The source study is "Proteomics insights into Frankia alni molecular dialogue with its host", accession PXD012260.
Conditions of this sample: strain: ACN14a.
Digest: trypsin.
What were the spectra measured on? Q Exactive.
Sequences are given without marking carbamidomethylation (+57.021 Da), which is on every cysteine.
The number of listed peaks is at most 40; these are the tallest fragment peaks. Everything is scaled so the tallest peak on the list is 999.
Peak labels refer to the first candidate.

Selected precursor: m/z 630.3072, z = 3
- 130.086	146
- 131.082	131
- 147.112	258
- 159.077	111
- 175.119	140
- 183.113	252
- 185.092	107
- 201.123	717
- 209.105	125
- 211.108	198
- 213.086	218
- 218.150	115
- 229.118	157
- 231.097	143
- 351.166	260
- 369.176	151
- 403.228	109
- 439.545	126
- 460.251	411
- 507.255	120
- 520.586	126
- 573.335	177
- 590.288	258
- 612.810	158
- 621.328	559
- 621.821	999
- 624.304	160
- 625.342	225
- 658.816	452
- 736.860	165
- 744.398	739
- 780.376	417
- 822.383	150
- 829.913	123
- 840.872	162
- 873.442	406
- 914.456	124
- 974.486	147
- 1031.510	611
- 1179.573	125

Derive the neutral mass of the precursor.
Computed: 1887.900 Da. Method: (m/z − 1.00728) × 3.

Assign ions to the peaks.
175.12 = y1 +R; 625.34 = y5; 1179.57 = y10; 590.29 = y10^2; 658.82 = y11^2 +H; 736.86 = y13^2 +GV; 780.38 = y14^2 +S; 520.59 = y14^3; 829.91 = y15^2 +V; 231.10 = b2 +ET; 822.38 = b15^2; 213.09 = b2-H2O; 624.30 = prec-H2O^3

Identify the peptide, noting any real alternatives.
1) ETVSGVHGCSHLHELAR | 0.99
Probably co-isolated: EVGTEGNLGGQAK (2+, m/z 630.31): 147.11 = y1; 218.15 = y2; 229.12 = b2; 403.23 = y4; 460.25 = y5; 573.34 = y6; 744.40 = y8; 873.44 = y9; 974.49 = y10; 1031.51 = y11